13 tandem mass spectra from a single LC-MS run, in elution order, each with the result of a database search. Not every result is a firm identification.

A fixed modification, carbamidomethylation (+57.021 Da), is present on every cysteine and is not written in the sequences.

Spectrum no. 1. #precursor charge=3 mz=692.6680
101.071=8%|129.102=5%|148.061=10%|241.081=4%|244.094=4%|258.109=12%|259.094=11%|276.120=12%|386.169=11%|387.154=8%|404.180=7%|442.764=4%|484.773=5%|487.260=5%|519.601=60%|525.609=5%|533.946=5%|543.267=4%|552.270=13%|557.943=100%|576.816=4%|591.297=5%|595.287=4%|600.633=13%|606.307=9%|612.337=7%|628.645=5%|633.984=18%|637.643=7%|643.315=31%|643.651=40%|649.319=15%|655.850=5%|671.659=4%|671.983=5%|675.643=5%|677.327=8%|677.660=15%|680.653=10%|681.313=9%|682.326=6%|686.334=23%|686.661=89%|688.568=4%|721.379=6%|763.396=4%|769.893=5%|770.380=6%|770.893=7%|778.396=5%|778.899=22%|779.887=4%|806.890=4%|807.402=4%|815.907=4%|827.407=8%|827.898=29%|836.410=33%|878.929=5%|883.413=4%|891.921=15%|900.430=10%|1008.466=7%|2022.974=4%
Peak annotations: immonium Q at 101.071, y1 at 148.061, int DQ at 244.094, y2-H2O at 258.109, y2-NH3 at 259.094, y2 at 276.120, y3-H2O at 386.169, y3-NH3 at 387.154, y3 at 404.180, b7^2 at 442.764, b8-NH3^2 at 484.773, b10-NH3^2 at 576.816, b11-NH3^2 at 612.337, b12-NH3^2 at 655.850, precursor-H2O^3 at 686.334, precursor-NH3^3 at 686.661, b13^2 at 721.379, b14-H2O^2 at 769.893, b14-NH3^2 at 770.380, b14^2 at 778.899, b15-H2O^2 at 827.407, b15-NH3^2 at 827.898, b15^2 at 836.410, b16-NH3^2 at 891.921, b16^2 at 900.430
Peptide candidates:
* RSQIRSRTPSASNDDQQE at M+1 - 0.90
Molecular formula: C80H135N31O34
Theoretical neutral mass: 2073.9788 Da
Explained intensity: 43%
From protein: Small glutamine-rich tetratricopeptide repeat-containing protein alpha (SGTA, O43765)

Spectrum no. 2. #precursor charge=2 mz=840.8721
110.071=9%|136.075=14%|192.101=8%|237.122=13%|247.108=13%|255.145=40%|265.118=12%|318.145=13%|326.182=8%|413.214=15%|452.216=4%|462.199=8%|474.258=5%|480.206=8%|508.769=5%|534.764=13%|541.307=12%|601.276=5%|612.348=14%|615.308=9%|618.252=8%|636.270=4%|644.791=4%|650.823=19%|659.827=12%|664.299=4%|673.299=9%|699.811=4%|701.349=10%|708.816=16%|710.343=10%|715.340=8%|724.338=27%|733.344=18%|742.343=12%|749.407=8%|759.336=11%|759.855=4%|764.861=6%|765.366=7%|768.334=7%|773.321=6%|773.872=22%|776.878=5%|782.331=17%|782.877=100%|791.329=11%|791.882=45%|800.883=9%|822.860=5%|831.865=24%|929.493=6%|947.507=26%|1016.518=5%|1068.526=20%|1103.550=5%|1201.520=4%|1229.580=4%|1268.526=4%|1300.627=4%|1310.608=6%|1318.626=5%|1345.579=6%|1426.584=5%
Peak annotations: immonium H at 110.071, immonium Y at 136.075, a2 at 237.122, b2-H2O at 247.108, y2 at 255.145, b2 at 265.118, b3-H2O at 318.145, y3 at 326.182, y4 at 413.214, a5 at 452.216, b5-H2O at 462.199, y9^2 at 474.258, b5 at 480.206, y10-H3PO4^2 at 508.769, y5 at 541.307, y11^2 at 601.276, y6 at 612.348, b7-H3PO4 at 636.270, y12^2 at 644.791, y14-H3PO4^2 at 659.827, y13-H2O^2 at 664.299, y13^2 at 673.299, y14-H2O^2 at 699.811, y14^2 at 708.816, y15-H3PO4^2 at 710.343, b15-H3PO4^2 at 733.344, y7 at 749.407, y15^2 at 759.336, b15-H2O^2 at 773.321, b15^2 at 782.331, precursor-H3PO4^2 at 791.882, precursor-H2O^2 at 831.865, y9-H2O at 929.493, y9 at 947.507, y10-H3PO4 at 1016.518, y11-H3PO4 at 1103.550, y11 at 1201.520, b12 at 1268.526, y14-H3PO4 at 1318.626, y13 at 1345.579, b14 at 1426.584
Peptide candidates:
* YTAGSSS[Phospho]PTHAKSAHV - 0.98
Molecular formula: C68H106N21O27P
Theoretical neutral mass: 1679.7305 Da
Explained intensity: 59%
From protein: Claudin-11 (CLDN11, O75508)

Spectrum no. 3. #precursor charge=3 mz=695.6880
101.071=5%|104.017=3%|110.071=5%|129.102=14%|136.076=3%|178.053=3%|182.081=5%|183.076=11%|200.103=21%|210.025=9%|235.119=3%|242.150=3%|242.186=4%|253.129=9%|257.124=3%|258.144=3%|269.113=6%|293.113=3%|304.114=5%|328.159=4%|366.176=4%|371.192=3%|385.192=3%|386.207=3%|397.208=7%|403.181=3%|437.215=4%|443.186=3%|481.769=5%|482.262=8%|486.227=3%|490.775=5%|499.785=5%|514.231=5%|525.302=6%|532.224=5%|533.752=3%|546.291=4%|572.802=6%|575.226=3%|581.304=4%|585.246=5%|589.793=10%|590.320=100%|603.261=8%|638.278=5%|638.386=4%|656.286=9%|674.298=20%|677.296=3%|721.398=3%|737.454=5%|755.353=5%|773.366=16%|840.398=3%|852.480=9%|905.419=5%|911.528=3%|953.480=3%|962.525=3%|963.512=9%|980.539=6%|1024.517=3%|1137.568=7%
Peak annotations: immonium Q at 101.071, immonium Y at 136.076, y1 at 182.081, int AQ at 200.103, int LK at 242.186, int QQ at 257.124, y2 at 269.113, int EY at 293.113, int AQQ at 328.159, y3 at 397.208, int AQQD at 443.186, y8-H2O^2 at 481.769, y8-NH3^2 at 482.262, y8^2 at 490.775, y4 at 525.302, y9-NH3^2 at 546.291, y10^2 at 590.320, y5 at 638.386, y6 at 737.454, y7 at 852.480, y8-H2O at 962.525, y8-NH3 at 963.512, y8 at 980.539
Peptide candidates:
* GKAPGAEEYAQQDVLKKSY at M+3 - 0.95
Molecular formula: C92H144N24O31
Theoretical neutral mass: 2081.0429 Da
Explained intensity: 50%
From protein: 2',3'-cyclic-nucleotide 3'-phosphodiesterase (CNP, P09543)

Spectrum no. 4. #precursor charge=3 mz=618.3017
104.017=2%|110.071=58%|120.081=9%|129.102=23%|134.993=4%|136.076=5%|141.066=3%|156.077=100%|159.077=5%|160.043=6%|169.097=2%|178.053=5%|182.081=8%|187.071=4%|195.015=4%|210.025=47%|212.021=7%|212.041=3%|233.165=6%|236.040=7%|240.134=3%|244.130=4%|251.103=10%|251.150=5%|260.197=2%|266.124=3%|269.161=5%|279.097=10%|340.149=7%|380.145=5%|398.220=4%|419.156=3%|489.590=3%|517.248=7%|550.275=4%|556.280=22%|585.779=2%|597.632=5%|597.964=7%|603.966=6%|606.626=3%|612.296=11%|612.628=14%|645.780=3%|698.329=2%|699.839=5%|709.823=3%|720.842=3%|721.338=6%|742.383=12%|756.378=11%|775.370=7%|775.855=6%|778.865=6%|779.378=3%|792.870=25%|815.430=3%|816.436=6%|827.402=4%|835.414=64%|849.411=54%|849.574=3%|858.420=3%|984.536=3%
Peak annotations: immonium H at 110.071, y1 at 156.077, a2 at 159.077, b2 at 187.071, y2-H2O at 251.150, y2 at 269.161, y15^3 at 556.280, precursor-H2O^3 at 612.296, precursor-NH3^3 at 612.628, b13^2 at 720.842, b15^2 at 792.870, b16^2 at 849.411
Peptide candidates:
* ADAEEEQRRLGANSGLH - 0.60

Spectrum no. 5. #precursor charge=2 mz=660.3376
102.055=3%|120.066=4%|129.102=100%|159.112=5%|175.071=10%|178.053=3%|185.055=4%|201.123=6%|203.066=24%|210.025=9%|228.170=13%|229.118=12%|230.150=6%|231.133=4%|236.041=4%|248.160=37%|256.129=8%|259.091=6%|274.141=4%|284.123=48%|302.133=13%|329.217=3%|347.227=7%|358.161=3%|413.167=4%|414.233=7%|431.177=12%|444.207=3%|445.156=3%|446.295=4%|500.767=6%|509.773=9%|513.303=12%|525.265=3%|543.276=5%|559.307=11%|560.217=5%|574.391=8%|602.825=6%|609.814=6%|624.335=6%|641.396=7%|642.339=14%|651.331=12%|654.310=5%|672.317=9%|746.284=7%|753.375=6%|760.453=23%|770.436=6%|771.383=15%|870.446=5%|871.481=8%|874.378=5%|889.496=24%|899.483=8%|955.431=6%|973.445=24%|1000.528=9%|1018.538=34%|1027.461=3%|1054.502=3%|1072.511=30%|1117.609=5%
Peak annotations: y1-H2O at 102.055, y1 at 120.066, a2 at 175.071, b2-H2O at 185.055, int VE-CO at 201.123, b2 at 203.066, int KV at 228.170, int VE at 229.118, y2-H2O at 230.150, y2-NH3 at 231.133, y2 at 248.160, int EE at 259.091, a3 at 274.141, b3-H2O at 284.123, b3 at 302.133, y3-H2O at 329.217, y3 at 347.227, int VEE at 358.161, b4-H2O at 413.167, int GEKV at 414.233, b4 at 431.177, int EGEK at 444.207, int EEGE at 445.156, y4 at 446.295, y9-H2O^2 at 500.767, y9^2 at 509.773, y10^2 at 559.307, b5 at 560.217, y5 at 574.391, y11^2 at 602.825, precursor-H2O^2 at 651.331, b7 at 746.284, y7 at 760.453, y8-H2O at 871.481, b8 at 874.378, y8 at 889.496, b9-H2O at 955.431, b9 at 973.445, y9-H2O at 1000.528, y9 at 1018.538, b10-H2O at 1054.502, b10 at 1072.511, y10 at 1117.609
Peptide candidates:
* DSVEEGEKVVKT - 0.99
Molecular formula: C55H94N14O23
Theoretical neutral mass: 1318.6616 Da
Explained intensity: 67%
From protein: Peroxisomal multifunctional enzyme type 2 (HSD17B4, P51659)

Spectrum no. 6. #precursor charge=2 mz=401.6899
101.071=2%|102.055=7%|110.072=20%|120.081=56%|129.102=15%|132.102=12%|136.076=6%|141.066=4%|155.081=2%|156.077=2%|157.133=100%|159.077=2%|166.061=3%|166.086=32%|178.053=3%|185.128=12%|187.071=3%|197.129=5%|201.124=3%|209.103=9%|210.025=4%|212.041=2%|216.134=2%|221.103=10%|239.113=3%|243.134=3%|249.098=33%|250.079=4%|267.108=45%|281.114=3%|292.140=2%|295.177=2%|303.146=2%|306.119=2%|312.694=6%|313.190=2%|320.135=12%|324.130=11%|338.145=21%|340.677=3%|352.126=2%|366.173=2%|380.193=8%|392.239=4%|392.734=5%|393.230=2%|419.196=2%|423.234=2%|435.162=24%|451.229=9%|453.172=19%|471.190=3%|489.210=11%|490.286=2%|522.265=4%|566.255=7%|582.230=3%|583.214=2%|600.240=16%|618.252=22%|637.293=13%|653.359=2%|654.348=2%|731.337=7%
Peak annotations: immonium E at 102.055, immonium H at 110.072, immonium F at 120.081, a2 at 157.133, int AD-CO at 159.077, y1 at 166.086, b2 at 185.128, int AD at 187.071, int HA at 209.103, int EH-CO at 239.113, int IE at 243.134, int EH-H2O at 249.098, int EH at 267.108, y2 at 281.114, int EHA-H2O at 320.135, int HAD at 324.130, int EHA at 338.145, y6^2 at 366.173, int IEH at 380.193, a4 at 423.234, b4 at 451.229, int EHAD at 453.172, y4 at 489.210, b5 at 522.265, y5-H2O at 600.240, y5 at 618.252, b6 at 637.293, y6 at 731.337
Peptide candidates:
* AIEHADF - 0.99
Molecular formula: C36H51N9O12
Theoretical neutral mass: 801.3657 Da
Explained intensity: 75%
From protein: T-complex protein 1 subunit beta (CCT2, P78371)

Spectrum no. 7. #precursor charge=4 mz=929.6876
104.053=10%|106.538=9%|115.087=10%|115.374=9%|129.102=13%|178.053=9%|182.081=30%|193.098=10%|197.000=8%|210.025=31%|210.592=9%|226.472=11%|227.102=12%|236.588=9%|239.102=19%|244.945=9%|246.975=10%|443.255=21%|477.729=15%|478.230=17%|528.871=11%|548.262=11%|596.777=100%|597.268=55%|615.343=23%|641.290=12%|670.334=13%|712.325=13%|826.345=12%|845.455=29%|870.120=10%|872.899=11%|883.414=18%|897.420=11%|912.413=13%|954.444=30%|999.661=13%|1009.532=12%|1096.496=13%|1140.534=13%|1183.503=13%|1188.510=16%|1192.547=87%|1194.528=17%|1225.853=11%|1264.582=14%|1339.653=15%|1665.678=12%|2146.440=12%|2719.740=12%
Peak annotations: immonium M at 104.053, y1 at 182.081, int PE at 227.102, y2 at 239.102, b5 at 443.255, y12^2 at 596.777, int PEPAMA at 597.268, b7 at 615.343, b14^2 at 670.334, b19-NH3^2 at 897.420, b20^2 at 954.444, b11 at 1009.532, y12 at 1192.547, b14 at 1339.653
Peptide candidates:
* ATKAAATPEPAMAQPDSTAPEGATGQAPPSSKGEEAAGY at M+2 - 0.60

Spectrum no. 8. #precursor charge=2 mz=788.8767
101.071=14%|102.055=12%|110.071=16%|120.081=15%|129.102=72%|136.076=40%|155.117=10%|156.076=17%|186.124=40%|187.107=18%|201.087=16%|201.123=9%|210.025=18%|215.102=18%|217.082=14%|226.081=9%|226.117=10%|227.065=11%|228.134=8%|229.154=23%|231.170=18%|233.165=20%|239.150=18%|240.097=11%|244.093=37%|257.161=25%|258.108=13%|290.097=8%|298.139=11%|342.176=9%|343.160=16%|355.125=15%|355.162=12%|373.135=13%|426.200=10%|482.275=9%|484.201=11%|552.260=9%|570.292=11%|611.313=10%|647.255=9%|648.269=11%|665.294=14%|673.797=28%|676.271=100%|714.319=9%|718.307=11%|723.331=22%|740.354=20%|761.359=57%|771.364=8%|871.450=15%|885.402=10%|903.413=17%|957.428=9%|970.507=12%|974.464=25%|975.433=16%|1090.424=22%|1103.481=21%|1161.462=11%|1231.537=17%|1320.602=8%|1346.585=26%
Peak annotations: immonium Q at 101.071, immonium E at 102.055, immonium Y at 136.076, b2 at 186.124, int APG at 226.117, y2 at 231.170, b3-H2O at 239.150, int GAE-H2O at 240.097, b3 at 257.161, int GAE at 258.108, int QDV at 343.160, int PGAE at 355.162, int Q[Deamidated]QD at 373.135, b6 at 482.275, int PGAEE at 484.201, b11^2 at 552.260, b7 at 611.313, b13-NH3^2 at 665.294, b13^2 at 673.797, b14-H2O^2 at 714.319, b14^2 at 723.331, b8 at 740.354, b9-H2O at 885.402, b9 at 903.413, b10-NH3 at 957.428, b10 at 974.464, b11 at 1103.481, b12 at 1231.537, y12 at 1320.602, b13 at 1346.585
Peptide candidates:
* GKAPGAEEYAQ[Deamidated]QDVL - 0.75
* GKAPGAEEYAQQ[Deamidated]DVL - 0.20
The peaks do not settle the modification site.
From protein: 2',3'-cyclic-nucleotide 3'-phosphodiesterase (CNP, P09543)

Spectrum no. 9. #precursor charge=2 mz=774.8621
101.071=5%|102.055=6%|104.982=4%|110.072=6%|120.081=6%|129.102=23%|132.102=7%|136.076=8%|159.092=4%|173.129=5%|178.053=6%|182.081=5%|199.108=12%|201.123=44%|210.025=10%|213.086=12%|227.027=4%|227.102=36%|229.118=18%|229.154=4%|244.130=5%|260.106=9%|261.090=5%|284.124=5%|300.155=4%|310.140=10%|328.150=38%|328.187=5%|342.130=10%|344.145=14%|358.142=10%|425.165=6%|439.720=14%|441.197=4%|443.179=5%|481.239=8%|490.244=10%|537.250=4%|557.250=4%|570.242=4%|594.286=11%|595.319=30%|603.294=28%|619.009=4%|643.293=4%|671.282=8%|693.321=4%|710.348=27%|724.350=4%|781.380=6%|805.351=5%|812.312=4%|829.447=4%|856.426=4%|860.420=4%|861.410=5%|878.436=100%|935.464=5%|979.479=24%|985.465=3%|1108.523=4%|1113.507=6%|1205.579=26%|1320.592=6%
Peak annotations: immonium E at 102.055, y1 at 132.102, immonium Y at 136.076, int TP at 199.108, a2 at 201.123, int DP at 213.086, int PE at 227.102, b2 at 229.118, int PAN[Deamidated] at 284.124, int PET-H2O at 310.140, int PET at 328.150, int DPE at 342.130, b3 at 344.145, y8^2 at 439.720, b4 at 441.197, int DPET at 443.179, y9-H2O^2 at 481.239, y9^2 at 490.244, b5 at 570.242, y11-H2O^2 at 594.286, y5 at 595.319, y11^2 at 603.294, a6 at 643.293, b6 at 671.282, y6-NH3 at 693.321, y6 at 710.348, y7 at 781.380, y8-H2O at 860.420, y8-NH3 at 861.410, y8 at 878.436, y9 at 979.479, y10 at 1108.523, y11 at 1205.579, y12 at 1320.592
Peptide candidates:
* DLDPETPAN[Deamidated]GYRSL - 0.99
Molecular formula: C66H101N17O26
Theoretical neutral mass: 1547.7104 Da
Explained intensity: 76%
From protein: Hormone-sensitive lipase (LIPE, Q05469)

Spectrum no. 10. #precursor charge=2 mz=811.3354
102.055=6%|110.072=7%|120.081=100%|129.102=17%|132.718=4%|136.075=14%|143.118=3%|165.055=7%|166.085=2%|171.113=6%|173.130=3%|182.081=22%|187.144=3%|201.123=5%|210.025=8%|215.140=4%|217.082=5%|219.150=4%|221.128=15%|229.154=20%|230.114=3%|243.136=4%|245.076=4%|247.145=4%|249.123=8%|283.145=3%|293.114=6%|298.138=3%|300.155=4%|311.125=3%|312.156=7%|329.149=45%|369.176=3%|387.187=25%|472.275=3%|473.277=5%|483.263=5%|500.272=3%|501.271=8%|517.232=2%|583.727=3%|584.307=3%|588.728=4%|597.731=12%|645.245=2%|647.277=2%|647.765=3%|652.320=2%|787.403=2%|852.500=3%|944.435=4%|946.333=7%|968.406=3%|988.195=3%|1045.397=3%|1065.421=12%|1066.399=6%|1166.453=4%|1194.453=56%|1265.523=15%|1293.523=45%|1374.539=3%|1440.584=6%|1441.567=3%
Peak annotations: immonium E at 102.055, immonium F at 120.081, immonium Y at 136.075, y1 at 182.081, int DE-CO at 217.082, int VF-CO at 219.150, a2 at 221.128, int DE at 245.076, int VF at 247.145, b2 at 249.123, y2 at 329.149, b10-H2O^2 at 588.728, b10^2 at 597.731, b9 at 1065.421, a10 at 1166.453, b10 at 1194.453, a11 at 1265.523, b11 at 1293.523, b12 at 1440.584
Peptide candidates:
* TFDADRDEDEVFY - 0.90
Molecular formula: C71H96N16O28
Theoretical neutral mass: 1620.6580 Da
Explained intensity: 63%
From protein: Adenylate kinase isoenzyme 5 (AK5, Q9Y6K8)

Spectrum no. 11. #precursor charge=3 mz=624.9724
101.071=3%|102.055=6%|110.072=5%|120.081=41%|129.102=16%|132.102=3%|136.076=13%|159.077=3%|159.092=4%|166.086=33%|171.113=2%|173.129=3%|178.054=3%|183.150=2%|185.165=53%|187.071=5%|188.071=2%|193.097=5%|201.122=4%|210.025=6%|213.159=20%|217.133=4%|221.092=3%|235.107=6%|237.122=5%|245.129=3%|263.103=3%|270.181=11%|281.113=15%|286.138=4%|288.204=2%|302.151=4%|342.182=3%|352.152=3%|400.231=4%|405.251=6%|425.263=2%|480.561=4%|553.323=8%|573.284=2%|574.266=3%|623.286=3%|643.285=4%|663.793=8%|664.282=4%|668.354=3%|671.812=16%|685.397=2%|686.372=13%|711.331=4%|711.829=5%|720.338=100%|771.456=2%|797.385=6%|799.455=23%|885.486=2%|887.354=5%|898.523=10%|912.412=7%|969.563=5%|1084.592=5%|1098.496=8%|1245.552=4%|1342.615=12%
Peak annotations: immonium Q at 101.071, immonium E at 102.055, immonium H at 110.072, immonium F at 120.081, y1 at 132.102, immonium Y at 136.076, immonium W at 159.092, a2 at 185.165, int GY-CO at 193.097, b2 at 213.159, int PF-CO at 217.133, int GY at 221.092, int PF at 245.129, b3 at 270.181, y2 at 288.204, int PPF at 342.182, y3 at 425.263, y4 at 553.323, y9^2 at 623.286, int PPFWD at 643.285, y5 at 668.354, y10^2 at 671.812, y11-H2O^2 at 711.331, y11-NH3^2 at 711.829, y11^2 at 720.338, y6 at 797.385, y7 at 912.412, y8 at 1098.496, y9 at 1245.552, y10 at 1342.615
Peptide candidates:
* LVGYPPFWDEDQHRL at M+1 - 0.99
Molecular formula: C88H122N22O24
Theoretical neutral mass: 1870.9002 Da
Explained intensity: 63%

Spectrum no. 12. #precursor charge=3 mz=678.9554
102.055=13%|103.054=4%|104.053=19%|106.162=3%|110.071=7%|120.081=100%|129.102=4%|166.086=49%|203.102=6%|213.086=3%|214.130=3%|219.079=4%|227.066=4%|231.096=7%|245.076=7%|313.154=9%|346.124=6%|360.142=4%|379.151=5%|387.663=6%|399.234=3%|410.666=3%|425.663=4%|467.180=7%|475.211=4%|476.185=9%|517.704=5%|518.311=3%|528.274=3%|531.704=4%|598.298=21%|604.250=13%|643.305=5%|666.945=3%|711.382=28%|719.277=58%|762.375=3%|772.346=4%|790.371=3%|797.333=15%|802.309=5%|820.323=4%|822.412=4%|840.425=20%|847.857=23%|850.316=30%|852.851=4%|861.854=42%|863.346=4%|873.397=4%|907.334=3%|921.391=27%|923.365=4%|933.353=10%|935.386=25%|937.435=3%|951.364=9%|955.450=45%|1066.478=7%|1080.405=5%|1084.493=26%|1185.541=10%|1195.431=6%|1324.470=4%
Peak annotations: immonium E at 102.055, immonium M at 104.053, immonium F at 120.081, y1 at 166.086, int TE-CO at 203.102, int TE-H2O at 213.086, b2 at 214.130, int ED-H2O at 227.066, int TE at 231.096, int ED at 245.076, y2 at 313.154, int TED at 346.124, b6^2 at 360.142, int ELR at 399.234, b7^2 at 425.663, b8-H2O^2 at 467.180, b4 at 475.211, b8^2 at 476.185, int ELRE at 528.274, b9-H2O^2 at 531.704, y4 at 598.298, b5 at 604.250, y5 at 711.382, b6 at 719.277, b13^2 at 797.333, y6-H2O at 822.412, y6 at 840.425, b7 at 850.316, b14-H2O^2 at 852.851, b14^2 at 861.854, a8 at 923.365, b8-H2O at 933.353, b15^2 at 935.386, y7-H2O at 937.435, b8 at 951.364, y7 at 955.450, y8-H2O at 1066.478, b9 at 1080.405, y8 at 1084.493, y9 at 1185.541, b10 at 1195.431, b11 at 1324.470
Peptide candidates:
* GRCTEDMTEDELREFF - 0.99
Molecular formula: C84H127N23O32S2
Theoretical neutral mass: 2033.8459 Da
Explained intensity: 83%
From protein: TAR DNA-binding protein 43 (TARDBP, Q13148)

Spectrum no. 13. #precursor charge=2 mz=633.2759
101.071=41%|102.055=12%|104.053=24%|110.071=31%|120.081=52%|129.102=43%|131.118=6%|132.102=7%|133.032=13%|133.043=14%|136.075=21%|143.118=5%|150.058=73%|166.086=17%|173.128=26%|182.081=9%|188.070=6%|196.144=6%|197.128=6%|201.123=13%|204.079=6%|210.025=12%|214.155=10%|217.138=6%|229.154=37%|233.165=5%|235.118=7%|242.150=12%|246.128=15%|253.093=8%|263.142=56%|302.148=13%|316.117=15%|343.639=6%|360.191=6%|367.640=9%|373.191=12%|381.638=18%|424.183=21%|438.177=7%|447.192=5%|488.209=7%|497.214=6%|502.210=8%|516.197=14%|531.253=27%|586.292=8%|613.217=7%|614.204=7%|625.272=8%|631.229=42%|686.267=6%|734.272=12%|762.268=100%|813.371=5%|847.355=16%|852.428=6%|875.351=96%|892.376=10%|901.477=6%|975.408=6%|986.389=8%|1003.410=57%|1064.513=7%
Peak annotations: immonium Q at 101.071, immonium M at 104.053, immonium H at 110.071, immonium F at 120.081, a1 at 133.043, y1 at 150.058, a2 at 204.079, int IQ-CO at 214.155, int IQ at 242.150, int HD at 253.093, y2 at 263.142, b5^2 at 316.117, y3-H2O at 373.191, b6^2 at 381.638, b7^2 at 438.177, a4 at 488.209, int HDMI at 497.214, b8^2 at 502.210, b4 at 516.197, b5-H2O at 613.217, b5 at 631.229, a6 at 734.272, b6 at 762.268, a7 at 847.355, b7 at 875.351, b8-NH3 at 986.389, b8 at 1003.410
Peptide candidates:
* CAFHDMIQLM - 0.99
Molecular formula: C54H84N14O15S3
Theoretical neutral mass: 1264.5403 Da
Explained intensity: 64%
From protein: Peroxisomal carnitine O-octanoyltransferase (CROT, Q9UKG9)

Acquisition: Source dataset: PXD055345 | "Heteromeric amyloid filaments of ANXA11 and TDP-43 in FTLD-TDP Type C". Species: Homo sapiens. Sample details: material: prefrontal cortex, sarkosyl-insoluble filament extract; clinical group: FTLD-TDP type C; extract: sarkosyl-insoluble, chymotrypsin digest; fraction: 1. Peptides were generated by digestion with chymotrypsin. MS2 spectra: HCD, acquired on Q Exactive Plus.